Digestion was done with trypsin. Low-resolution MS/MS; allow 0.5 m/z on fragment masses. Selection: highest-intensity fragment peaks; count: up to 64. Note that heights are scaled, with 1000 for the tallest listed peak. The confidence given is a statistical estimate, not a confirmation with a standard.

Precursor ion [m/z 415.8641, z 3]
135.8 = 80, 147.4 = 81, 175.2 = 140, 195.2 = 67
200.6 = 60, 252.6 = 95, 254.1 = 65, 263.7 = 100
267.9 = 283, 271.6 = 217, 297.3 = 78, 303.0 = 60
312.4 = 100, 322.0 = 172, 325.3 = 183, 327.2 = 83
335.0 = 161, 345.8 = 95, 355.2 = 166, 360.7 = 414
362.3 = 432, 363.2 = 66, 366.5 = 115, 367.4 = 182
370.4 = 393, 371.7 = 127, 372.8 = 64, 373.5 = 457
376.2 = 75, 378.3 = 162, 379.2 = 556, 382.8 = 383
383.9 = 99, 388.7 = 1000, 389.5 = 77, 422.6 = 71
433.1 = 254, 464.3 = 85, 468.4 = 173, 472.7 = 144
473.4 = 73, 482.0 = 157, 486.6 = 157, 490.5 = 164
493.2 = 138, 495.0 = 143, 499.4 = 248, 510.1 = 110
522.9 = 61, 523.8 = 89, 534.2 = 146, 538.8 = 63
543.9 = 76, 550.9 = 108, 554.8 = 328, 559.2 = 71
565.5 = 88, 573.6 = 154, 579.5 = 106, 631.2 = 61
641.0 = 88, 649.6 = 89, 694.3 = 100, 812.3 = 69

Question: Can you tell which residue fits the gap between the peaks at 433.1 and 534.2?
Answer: The gap comes to 101.1. The residue that fits is threonine (T), residue mass 101.0.

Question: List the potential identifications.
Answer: {"M[+15.9949]TNAYDTASKK": 0.99}

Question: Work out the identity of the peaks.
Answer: 135.8 imm Y, 267.9 y5^2, 271.6 y7^3, 325.3 y6^2, 335.0 a3, 362.3 y3, 433.1 y4, 499.4 y9^2, 534.2 y5, 631.2 y6-H2O, 812.3 y7

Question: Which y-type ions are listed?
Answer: y3, y4, y5, y6, y7 and y9.

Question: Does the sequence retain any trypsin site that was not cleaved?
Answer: 1 left uncut: after K10.

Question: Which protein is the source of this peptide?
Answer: Stress response protein NST1 (NST1, P53935), residues 381 to 391.